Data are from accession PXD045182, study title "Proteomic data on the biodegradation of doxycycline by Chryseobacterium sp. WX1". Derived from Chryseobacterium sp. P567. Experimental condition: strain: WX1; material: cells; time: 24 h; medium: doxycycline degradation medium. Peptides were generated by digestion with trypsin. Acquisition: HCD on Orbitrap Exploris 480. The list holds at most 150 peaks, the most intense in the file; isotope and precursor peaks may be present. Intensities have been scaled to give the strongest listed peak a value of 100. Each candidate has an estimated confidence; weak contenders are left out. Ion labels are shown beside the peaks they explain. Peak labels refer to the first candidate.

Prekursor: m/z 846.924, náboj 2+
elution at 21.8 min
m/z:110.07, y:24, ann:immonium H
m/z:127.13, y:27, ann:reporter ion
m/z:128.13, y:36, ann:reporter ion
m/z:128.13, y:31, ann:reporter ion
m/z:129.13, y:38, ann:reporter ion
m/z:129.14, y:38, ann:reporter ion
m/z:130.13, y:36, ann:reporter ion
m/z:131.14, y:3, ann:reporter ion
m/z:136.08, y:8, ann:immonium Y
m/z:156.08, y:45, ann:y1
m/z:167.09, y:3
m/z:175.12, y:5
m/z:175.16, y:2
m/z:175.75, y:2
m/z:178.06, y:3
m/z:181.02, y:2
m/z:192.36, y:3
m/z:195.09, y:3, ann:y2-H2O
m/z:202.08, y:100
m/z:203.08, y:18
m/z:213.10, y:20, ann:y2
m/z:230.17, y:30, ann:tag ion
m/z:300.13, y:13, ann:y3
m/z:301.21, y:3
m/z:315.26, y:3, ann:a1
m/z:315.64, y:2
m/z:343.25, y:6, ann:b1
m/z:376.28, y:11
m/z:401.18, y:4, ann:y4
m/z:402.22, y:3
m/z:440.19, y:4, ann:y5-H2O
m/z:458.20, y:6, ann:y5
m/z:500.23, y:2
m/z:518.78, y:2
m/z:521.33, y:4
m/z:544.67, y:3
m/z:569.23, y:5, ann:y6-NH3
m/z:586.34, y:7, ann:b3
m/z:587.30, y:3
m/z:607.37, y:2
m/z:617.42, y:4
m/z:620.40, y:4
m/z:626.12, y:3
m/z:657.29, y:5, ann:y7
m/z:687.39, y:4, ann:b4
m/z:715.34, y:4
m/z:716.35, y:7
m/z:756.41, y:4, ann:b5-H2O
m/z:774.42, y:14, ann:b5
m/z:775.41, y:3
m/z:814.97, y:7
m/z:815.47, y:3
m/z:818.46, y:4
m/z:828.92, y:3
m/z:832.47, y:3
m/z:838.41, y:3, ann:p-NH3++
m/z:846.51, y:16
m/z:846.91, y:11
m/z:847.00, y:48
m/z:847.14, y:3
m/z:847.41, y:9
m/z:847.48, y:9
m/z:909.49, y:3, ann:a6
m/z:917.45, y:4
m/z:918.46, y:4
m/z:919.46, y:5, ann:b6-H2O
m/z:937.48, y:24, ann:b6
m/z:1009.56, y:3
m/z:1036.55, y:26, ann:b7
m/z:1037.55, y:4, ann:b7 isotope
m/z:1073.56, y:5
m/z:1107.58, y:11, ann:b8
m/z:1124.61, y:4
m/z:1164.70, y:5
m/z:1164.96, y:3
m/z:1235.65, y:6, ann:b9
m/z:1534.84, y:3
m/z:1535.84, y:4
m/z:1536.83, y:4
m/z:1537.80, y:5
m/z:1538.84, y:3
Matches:
- (+229.16)-INETSYVAQGTSGH (confidence 99%)
Modified residues: a TMT 6/10/11-plex tag on the N-terminus
Chemical formula: C69[13C]4H114N19[15N]O26
Share of listed intensity explained: 58%
Bond coverage: 12 of 13
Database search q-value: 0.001
Stretches of unproven order: N2-E3